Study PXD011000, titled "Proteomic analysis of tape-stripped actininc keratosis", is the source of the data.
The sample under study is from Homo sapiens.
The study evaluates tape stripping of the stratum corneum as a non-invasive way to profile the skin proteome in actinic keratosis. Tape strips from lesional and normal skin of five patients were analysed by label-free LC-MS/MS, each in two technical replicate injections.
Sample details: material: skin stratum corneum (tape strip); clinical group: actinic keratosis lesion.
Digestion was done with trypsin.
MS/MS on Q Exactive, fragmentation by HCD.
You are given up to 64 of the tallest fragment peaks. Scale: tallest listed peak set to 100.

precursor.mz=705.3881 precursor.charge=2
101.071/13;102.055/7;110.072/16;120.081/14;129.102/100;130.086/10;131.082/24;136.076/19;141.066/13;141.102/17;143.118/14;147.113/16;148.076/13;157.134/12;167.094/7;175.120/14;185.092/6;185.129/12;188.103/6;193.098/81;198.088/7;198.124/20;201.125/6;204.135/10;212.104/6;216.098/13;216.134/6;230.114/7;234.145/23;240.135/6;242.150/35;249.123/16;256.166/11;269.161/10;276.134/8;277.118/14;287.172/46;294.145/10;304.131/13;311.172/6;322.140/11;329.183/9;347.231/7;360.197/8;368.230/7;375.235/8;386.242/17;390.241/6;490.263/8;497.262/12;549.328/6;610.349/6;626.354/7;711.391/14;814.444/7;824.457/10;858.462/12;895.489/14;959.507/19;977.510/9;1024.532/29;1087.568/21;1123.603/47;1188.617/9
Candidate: [Carbamidomethyl]-TKVEAFQTTISK
Est. probability: 80%
Measured neutral mass: 1408.762 Da
Fragment matches: y1 147.113, y2 234.145, y3 347.231, y5 549.328, y7 824.457, y8 895.489, y9 1024.532, y10 1123.603, y11^2+ 626.354, b2 287.172, b3 386.242, y1-18 129.102, y1-17 130.086, y2-18 216.134, b2-18 269.161, b3-18 368.230, a1 131.082, imm(Q) 101.071, imm(E) 102.055, imm(F) 120.081